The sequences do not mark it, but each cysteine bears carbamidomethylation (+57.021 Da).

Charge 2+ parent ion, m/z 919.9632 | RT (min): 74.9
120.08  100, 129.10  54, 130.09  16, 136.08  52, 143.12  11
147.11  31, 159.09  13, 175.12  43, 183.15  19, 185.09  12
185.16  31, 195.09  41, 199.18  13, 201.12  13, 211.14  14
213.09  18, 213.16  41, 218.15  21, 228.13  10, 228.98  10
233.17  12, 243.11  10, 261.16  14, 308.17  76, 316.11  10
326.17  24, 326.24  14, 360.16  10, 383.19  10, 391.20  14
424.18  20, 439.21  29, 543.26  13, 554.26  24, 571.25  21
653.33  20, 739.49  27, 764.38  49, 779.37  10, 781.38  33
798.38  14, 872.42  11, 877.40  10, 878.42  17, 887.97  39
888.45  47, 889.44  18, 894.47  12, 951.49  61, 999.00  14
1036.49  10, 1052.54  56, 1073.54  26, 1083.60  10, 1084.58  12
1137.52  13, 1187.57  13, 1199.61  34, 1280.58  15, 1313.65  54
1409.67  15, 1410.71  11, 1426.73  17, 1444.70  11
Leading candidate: FSREEVEM[Oxidation]LIEELAK, probability 90%
Modifications: oxidation on M8
Share of listed intensity explained: 22%
Order not fixed by the main ion series: F1-E7, M8-L9, I10-L13
Matched peaks:
120.08  100 "immonium F", 129.10  54 "y1-H2O", 130.09  16 "y1-NH3", 136.08  52 "?", 143.12  11 "?"
147.11  31 "y1", 159.09  13 "?", 175.12  43 "?", 183.15  19 "?", 185.09  12 "?"
185.16  31 "?", 195.09  41 "?", 199.18  13 "?", 201.12  13 "y2-NH3", 211.14  14 "?"
213.09  18 "?", 213.16  41 "?", 218.15  21 "y2", 228.13  10 "?", 228.98  10 "?"
233.17  12 "?", 243.11  10 "?", 261.16  14 "?", 308.17  76 "?", 316.11  10 "?"
326.17  24 "?", 326.24  14 "?", 360.16  10 "?", 383.19  10 "?", 391.20  14 "?"
424.18  20 "?", 439.21  29 "b7(2+)", 543.26  13 "?", 554.26  24 "?", 571.25  21 "?"
653.33  20 "?", 739.49  27 "?", 764.38  49 "?", 779.37  10 "?", 781.38  33 "?"
798.38  14 "?", 872.42  11 "?", 877.40  10 "b7", 878.42  17 "?", 887.97  39 "precursor-CH4SO(2+)"
888.45  47 "?", 889.44  18 "?", 894.47  12 "?", 951.49  61 "?", 999.00  14 "?"
1036.49  10 "?", 1052.54  56 "?", 1073.54  26 "?", 1083.60  10 "?", 1084.58  12 "?"
1137.52  13 "b9", 1187.57  13 "?", 1199.61  34 "?", 1280.58  15 "?", 1313.65  54 "?"
1409.67  15 "?", 1410.71  11 "?", 1426.73  17 "?", 1444.70  11 "b12-CH4SO"

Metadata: Conditions of this sample: organism: Metallosphaera javensis; material: whole cells; treatment: none (host monoculture). Protein digestion was performed with trypsin. Fragmentation was carried out by HCD, with Orbitrap Exploris 480 as the instrument.